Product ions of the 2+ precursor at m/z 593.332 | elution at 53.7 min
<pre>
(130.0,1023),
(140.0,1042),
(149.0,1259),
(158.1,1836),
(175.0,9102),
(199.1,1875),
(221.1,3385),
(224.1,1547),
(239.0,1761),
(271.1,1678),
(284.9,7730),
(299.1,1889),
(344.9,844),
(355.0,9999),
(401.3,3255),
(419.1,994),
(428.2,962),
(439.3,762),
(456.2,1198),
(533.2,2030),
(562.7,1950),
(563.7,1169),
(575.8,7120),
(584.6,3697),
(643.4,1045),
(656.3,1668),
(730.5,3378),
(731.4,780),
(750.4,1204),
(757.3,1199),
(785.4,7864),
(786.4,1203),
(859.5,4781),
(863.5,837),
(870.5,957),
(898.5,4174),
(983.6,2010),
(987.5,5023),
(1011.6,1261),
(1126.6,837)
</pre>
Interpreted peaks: y(1)-NH3 = 158.1, y(1) = 175.0, b(1) = 199.1, a(2) = 299.1, y(3) = 401.3, a(3) = 428.2, b(3)-NH3 = 439.3, b(3) = 456.2, parent-H2O 2+ = 584.6, y(5) = 643.4, b(5) = 656.3, y(6) = 730.5, y(6) iso1 = 731.4, b(6) = 785.4, b(6) iso1 = 786.4, y(7) = 859.5, a(7) = 870.5, b(7) = 898.5, a(8) = 983.6, y(8) = 987.5, b(8) = 1011.6
Candidate: [Acetyl]-RQESLELIR
Reliability: 75%
Next best: none of these, probability 25%
Precursor neutral mass: 1184.649 Da

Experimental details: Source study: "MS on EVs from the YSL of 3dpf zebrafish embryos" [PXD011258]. Source organism: Danio rerio. The protease here was trypsin. Peptides were fragmented with HCD and the spectra were recorded on LTQ Orbitrap. Expect fragment mass errors of up to 0.5 m/z.